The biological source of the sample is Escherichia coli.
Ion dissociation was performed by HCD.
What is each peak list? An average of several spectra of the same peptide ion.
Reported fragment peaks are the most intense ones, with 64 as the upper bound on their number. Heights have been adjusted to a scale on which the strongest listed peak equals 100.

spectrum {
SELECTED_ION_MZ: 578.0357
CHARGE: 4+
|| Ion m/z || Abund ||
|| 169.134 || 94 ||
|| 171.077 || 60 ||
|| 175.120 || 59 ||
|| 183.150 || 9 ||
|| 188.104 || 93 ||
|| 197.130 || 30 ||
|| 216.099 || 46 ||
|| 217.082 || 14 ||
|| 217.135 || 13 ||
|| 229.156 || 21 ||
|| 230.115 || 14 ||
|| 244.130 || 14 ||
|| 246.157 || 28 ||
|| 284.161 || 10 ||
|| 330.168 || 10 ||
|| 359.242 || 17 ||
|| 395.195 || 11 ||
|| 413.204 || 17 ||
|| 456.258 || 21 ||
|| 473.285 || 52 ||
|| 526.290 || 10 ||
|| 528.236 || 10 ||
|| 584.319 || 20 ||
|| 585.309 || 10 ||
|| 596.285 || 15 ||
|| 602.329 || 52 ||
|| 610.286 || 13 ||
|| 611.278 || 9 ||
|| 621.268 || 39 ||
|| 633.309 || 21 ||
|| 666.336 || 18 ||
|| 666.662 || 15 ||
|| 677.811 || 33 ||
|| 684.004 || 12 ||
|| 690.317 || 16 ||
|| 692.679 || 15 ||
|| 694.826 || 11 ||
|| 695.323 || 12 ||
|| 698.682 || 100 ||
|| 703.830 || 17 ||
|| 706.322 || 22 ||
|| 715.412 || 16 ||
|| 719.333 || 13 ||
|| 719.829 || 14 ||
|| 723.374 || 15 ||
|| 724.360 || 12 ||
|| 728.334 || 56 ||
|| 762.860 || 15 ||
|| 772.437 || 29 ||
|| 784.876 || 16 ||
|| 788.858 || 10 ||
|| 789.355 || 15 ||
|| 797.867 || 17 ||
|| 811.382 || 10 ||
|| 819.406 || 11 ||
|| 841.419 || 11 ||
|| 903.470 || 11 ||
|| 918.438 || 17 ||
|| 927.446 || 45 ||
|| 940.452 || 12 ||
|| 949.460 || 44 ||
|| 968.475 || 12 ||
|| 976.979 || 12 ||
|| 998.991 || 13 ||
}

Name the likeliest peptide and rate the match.
NTPVSELITLGENMGLENLAR + a potassium ion in place of a proton (+37.956 Da) (site open)
P(correct): 99%

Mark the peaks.
int PV-CO at 169.134 | y1 at 175.120 | a2 at 188.104 | int PV at 197.130 | b2 at 216.099 | int SE at 217.082 | y2 at 246.157 | int PVS at 284.161 | int SEL at 330.168 | y3 at 359.242 | b4-NH3 at 395.195 | int PVSE at 413.204 | y4-NH3 at 456.258 | y4 at 473.285 | int PVSEL at 526.290 | y5-H2O at 584.319 | y5-NH3 at 585.309 | y5 at 602.329 | b6-H2O at 610.286 | b6-NH3 at 611.278 | y11 2+ at 621.268 | y12 2+ at 677.811 | y6 at 715.412 | y13-H2O 2+ at 719.333 | y13-NH3 2+ at 719.829 | b7-H2O at 723.374 | b7-NH3 at 724.360 | y13 2+ at 728.334 | y7 at 772.437 | y14 2+ at 784.876 | y15 2+ at 841.419 | y8 at 903.470 | y17-H2O 2+ at 940.452 | y17 2+ at 949.460 | y18 2+ at 998.991

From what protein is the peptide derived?
Transcription termination factor Rho (rho, P0AG30), residues 8 to 28.

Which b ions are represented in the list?
b2.

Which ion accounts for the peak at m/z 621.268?
m/z 621.268 is assigned as y11 2+, that is, the last 11 residues (GENMGLENLAR), charge 2+.

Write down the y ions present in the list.
y1, y2, y3, y4, y5, y6, y7, y8, y11, y12, y13, y14, y15, y17 and y18.